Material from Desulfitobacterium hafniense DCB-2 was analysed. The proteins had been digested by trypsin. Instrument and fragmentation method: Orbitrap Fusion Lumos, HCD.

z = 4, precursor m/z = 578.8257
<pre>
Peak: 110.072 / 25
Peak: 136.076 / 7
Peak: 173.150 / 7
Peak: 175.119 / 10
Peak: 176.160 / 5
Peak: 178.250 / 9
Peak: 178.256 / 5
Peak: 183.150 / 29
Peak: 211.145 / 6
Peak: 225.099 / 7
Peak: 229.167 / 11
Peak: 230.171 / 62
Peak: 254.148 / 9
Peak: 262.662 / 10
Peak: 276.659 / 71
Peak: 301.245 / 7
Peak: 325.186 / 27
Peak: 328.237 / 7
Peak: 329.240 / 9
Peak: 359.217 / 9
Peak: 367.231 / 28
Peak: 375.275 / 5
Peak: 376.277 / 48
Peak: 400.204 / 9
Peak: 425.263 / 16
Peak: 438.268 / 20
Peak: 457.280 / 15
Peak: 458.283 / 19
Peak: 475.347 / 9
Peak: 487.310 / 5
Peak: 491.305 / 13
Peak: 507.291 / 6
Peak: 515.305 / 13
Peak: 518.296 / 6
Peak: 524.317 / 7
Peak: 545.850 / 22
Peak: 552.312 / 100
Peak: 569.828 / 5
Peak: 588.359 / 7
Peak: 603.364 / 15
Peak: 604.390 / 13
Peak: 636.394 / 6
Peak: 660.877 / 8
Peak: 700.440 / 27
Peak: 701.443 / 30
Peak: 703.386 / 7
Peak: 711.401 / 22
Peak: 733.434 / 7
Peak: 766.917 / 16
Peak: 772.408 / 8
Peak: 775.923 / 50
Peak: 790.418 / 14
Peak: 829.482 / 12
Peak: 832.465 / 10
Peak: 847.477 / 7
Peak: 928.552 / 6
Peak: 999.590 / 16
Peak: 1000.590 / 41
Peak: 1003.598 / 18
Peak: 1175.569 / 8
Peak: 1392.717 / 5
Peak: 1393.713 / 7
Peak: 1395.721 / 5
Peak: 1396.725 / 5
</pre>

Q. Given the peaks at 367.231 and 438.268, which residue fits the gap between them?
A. Difference 71.037, in line with alanine (A) (residue mass 71.037).

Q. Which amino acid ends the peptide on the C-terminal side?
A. K, lysine.

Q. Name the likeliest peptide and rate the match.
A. [TMT6plex]-HANPIETDDK[TMT6plex]ELDK[TMT6plex] (confidence 99%)

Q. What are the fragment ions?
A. 110.07: imm(H) | 183.15: internal PI-CO | 211.15: internal PI | 230.17: whole tag | 276.66: b(3)²⁺ | 325.19: b(4)²⁺ | 367.23: b(1) | 376.28: y(1) | 438.27: b(2) | 487.31: internal K[TMT6plex]E | 491.31: y(2) | 524.32: a(3) | 545.85: y(5)²⁺ | 552.31: b(3) | 603.36: y(6)²⁺ | 604.39: y(3) | 660.88: y(7)²⁺ | 711.40: y(8)²⁺ | 733.43: y(4) | 766.92: y(9)-H2O²⁺ | 775.92: y(9)²⁺ | 832.47: y(10)²⁺

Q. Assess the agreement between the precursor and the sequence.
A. The m/z should be 578.8230 in theory, so the error is +4.7 ppm.

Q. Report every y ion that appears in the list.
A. y1, y2, y3, y4, y5, y6, y7, y8, y9 and y10.